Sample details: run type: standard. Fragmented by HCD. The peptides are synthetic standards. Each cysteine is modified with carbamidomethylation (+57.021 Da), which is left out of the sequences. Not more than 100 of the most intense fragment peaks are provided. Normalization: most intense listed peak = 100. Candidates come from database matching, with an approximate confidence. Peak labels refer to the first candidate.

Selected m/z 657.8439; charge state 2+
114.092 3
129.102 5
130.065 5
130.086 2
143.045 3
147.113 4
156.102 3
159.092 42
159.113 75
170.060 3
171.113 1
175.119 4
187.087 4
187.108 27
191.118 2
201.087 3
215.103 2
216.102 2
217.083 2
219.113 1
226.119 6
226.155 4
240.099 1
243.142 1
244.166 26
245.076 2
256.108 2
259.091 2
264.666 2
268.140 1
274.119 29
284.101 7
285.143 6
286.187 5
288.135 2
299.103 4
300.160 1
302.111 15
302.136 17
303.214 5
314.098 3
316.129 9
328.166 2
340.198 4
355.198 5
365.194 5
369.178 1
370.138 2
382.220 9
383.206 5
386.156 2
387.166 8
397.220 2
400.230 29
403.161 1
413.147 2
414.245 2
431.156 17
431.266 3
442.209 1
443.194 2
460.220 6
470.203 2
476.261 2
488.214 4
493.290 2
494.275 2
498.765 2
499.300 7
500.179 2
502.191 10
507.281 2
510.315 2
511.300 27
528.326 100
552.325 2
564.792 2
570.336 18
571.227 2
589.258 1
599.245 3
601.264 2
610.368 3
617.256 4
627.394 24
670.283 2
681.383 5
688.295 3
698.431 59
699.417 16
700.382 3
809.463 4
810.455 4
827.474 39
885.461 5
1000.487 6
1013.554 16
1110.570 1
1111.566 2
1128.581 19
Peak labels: [(147.11, "y1 +K"), (303.21, "y2 +R"), (528.33, "y4 +PQ"), (627.39, "y5 +V"), (698.43, "y6 +A"), (827.47, "y7 +E"), (414.25, "y7(2+)"), (1013.55, "y8 +W"), (507.28, "y8(2+)"), (1128.58, "y9 +D"), (564.79, "y9(2+)"), (187.11, "b2 +SV"), (302.14, "b3 +D"), (488.21, "b4 +W"), (617.26, "b5 +E"), (688.30, "b6 +A"), (129.10, "y1-H2O"), (130.09, "y1-NH3"), (286.19, "y2-NH3"), (510.32, "y4-H2O"), (511.30, "y4-NH3"), (610.37, "y5-NH3"), (809.46, "y7-H2O"), (810.46, "y7-NH3"), (498.77, "y8-NH3(2+)"), (1110.57, "y9-H2O"), (470.20, "b4-H2O"), (599.25, "b5-H2O"), (670.28, "b6-H2O"), (159.11, "a2"), (460.22, "a4"), (589.26, "a5"), (171.11, "int. AV"), (201.09, "int. EA"), (215.10, "int. VD"), (226.12, "int. PQ"), (274.12, "int. DW-CO"), (288.14, "int. WE-CO"), (302.11, "int. DW"), (316.13, "int. WE"), (382.22, "int. PQR"), (387.17, "int. WEA"), (413.15, "int. DWE-H2O"), (431.16, "int. DWE"), (502.19, "int. DWEA"), (159.09, "Imm-W")]
Proposed peptide: SVDWEAVPQRK
Confidence: 99%
Close rivals: -
PTMs: none; Chemical formula: C58H91N17O18; Bonds covered: 8 of 10; Observed mass: 1313.673 Da